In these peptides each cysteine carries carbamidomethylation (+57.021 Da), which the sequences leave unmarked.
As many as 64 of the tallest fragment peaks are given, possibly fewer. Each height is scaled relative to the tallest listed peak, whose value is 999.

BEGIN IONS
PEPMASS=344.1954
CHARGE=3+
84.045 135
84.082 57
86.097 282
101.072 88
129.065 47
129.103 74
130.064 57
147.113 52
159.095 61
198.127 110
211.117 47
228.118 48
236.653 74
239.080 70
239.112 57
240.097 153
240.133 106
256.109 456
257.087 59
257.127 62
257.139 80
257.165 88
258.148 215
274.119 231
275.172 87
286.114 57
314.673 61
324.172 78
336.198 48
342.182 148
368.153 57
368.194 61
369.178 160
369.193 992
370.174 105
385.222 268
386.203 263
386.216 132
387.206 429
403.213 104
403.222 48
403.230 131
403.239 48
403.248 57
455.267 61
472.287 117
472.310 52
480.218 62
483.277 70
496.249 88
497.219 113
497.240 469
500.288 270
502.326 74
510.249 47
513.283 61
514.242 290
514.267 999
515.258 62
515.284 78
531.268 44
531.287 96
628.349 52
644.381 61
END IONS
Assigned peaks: 147.113 y1; 275.172 y2; 403.230 y3; 531.287 y4; 644.381 y5; 274.119 b2; 387.206 b3; 500.288 b4; 628.349 b5; 129.103 y1-H2O; 258.148 y2-NH3; 385.222 y3-H2O; 386.203 y3-NH3; 513.283 y4-H2O; 514.267 y4-NH3; 256.109 b2-H2O; 369.193 b3-H2O; 257.127 QQ internal; 84.045 imm(Q-NH3); 84.082 imm(K-NH3); 86.097 imm(L/I); 101.072 imm(Q)
Candidate: WSLLQQQK
ID confidence: high
Next best: none in contention
Calculated monoisotopic mass: 1029.5607 Da
Mass error: +3.5 ppm
Explained intensity: 58%
Bond coverage: 6 of 7
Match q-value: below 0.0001
Precursor neutral mass: 1029.564 Da

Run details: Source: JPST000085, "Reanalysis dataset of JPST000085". Material from Homo sapiens was analysed. The sample was digested using trypsin. These spectra were measured on TripleTOF 5600.